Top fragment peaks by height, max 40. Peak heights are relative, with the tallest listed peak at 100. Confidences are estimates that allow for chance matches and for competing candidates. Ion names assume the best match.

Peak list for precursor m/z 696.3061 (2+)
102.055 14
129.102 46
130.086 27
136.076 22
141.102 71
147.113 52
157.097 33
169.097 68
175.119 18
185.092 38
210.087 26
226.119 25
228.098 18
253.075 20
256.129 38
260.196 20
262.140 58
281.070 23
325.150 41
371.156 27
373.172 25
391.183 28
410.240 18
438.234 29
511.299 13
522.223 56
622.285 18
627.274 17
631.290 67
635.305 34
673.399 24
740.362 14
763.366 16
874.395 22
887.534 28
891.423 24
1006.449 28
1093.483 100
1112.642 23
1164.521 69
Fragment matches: y1 +K at 147.11 | y2 +D at 262.14 | y3 +E at 391.18 | y4 +M at 522.22 | y5 +L at 635.31 | y6 +Q at 763.37 | y7 +Q at 891.42 | y8 +D at 1006.45 | y9 +S at 1093.48 | y10 +A at 1164.52 | y11^2+ +P at 631.29 | b2 +(carb)-SP at 228.10 | y1-H2O at 129.10 | y1-NH3 at 130.09 | y3-H2O at 373.17 | y7-NH3 at 874.40 | y11-H2O^2+ at 622.29 | b2-H2O at 210.09 | internal-PA-CO at 141.10 | internal-PA at 169.10 | internal-PAS at 256.13 | internal-PASD at 371.16 | internal-PASDQQ at 627.27 | immonium E at 102.06
Candidates: {"(carb)-SPASDQQLMEDK": "near certain"}
PTMs: carbamylation on the N-terminus
Formula: C55H90N16O24S
Monoisotopic mass: 1390.6035 Da
Matched intensity: 71%
Species: Homo sapiens
Precursor neutral mass: 1390.598 Da
Order not shown by the fragments: none

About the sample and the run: organism=Homo sapiens. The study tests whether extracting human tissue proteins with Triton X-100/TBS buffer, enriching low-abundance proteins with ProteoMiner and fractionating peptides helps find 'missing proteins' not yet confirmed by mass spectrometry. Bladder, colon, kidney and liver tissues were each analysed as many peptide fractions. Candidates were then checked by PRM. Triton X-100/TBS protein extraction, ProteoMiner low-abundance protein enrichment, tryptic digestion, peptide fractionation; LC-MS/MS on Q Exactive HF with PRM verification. Experimental condition: material: liver tissue; method: LC-MS/MS, Q Exactive HF. The peptides come from proteins digested with trypsin. Ion dissociation was performed by HCD.